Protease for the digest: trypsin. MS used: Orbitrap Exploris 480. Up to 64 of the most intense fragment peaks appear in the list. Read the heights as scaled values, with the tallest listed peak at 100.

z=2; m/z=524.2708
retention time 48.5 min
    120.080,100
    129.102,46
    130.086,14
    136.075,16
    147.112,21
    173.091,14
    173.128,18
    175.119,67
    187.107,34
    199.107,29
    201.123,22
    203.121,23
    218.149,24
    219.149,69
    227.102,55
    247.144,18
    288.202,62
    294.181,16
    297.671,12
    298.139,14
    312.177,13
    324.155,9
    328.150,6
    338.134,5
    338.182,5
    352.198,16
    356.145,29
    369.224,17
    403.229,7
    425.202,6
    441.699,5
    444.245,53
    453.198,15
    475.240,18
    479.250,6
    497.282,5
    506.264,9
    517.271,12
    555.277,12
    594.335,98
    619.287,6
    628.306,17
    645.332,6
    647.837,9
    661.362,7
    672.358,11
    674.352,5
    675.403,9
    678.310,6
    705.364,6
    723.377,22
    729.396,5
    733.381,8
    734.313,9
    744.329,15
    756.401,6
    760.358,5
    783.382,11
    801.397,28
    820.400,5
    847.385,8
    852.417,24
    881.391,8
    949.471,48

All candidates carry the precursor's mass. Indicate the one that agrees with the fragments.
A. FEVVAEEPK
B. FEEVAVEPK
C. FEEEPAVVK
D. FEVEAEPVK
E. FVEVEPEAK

Pick E, FVEVEPEAK. The matched b and y ions number 2 for A, 1 for B, 1 for C, 2 for D and 6 for E.

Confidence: 99%
Annotated peaks:
mz,ion
147.11,y1 +K
218.15,y2 +A
444.25,y4 +PE
672.36,y6 +VE
801.40,y7 +E
247.14,b2 +FV
129.10,y1-18
130.09,y1-17
201.12,y2-17
555.28,y5-18
783.38,y7-18
219.15,a2
298.14,internal PEA
338.13,internal EPE-18
356.15,internal EPE
120.08,imm(F)